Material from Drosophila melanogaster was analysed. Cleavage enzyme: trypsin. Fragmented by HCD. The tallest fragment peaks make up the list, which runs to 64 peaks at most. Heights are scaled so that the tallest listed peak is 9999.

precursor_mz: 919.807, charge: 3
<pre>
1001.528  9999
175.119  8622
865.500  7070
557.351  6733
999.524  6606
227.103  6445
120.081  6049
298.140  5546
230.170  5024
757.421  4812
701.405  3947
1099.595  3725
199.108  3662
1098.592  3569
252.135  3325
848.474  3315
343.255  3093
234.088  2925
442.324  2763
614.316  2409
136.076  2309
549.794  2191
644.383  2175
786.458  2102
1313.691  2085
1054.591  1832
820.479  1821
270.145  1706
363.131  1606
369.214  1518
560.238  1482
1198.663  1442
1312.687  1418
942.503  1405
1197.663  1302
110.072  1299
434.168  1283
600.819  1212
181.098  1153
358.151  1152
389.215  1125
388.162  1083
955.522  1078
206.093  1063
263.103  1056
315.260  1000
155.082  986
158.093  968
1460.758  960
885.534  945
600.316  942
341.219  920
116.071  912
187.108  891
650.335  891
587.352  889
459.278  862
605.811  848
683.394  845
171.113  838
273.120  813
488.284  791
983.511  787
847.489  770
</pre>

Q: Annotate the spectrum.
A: 110.072 -> imm. H | 120.081 -> imm. F | 158.093 -> y(1)-NH3 | 171.113 -> int. AV | 175.119 -> y(1) | 181.098 -> int. PT-H2O | 199.108 -> int. PT | 227.103 -> int. PE | 230.170 -> intact tag | 252.135 -> int. PTA-H2O | 263.103 -> int. FD | 270.145 -> int. PTA | 273.120 -> y(2)-NH3 | 298.140 -> int. PEA | 315.260 -> a(1) | 343.255 -> b(1) | 358.151 -> int. GFH(ox) | 369.214 -> int. PTAV | 389.215 -> y(3) | 442.324 -> b(2) | 488.284 -> y(4) | 549.794 -> b(8)++ | 557.351 -> b(3) | 560.238 -> int. PEAFD | 614.316 -> b(9)++ | 644.383 -> b(4) | 683.394 -> b(5)-H2O | 701.405 -> b(5) | 757.421 -> y(7) | 820.479 -> a(6) | 848.474 -> b(6) | 942.503 -> y(9) | 983.511 -> b(7)-H2O | 999.524 -> y(10) | 1001.528 -> b(7) | 1197.663 -> y(12) | 1198.663 -> y(12) isotope | 1312.687 -> y(13) | 1313.691 -> y(13) isotope

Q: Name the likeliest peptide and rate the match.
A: (tmt)-LVDSGFH(ox)PEAFDVVGGQPTAVVDR
Match probability: 90%

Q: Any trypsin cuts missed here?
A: No site was missed.

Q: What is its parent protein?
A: Translocon-associated protein subunit beta (SsRbeta, Q9VUZ0), residues 64 to 87.

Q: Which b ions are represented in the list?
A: b1, b2, b3, b4, b5, b6, b7, b8 and b9.

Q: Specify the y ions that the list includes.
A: y1, y3, y4, y7, y9, y10, y12 and y13.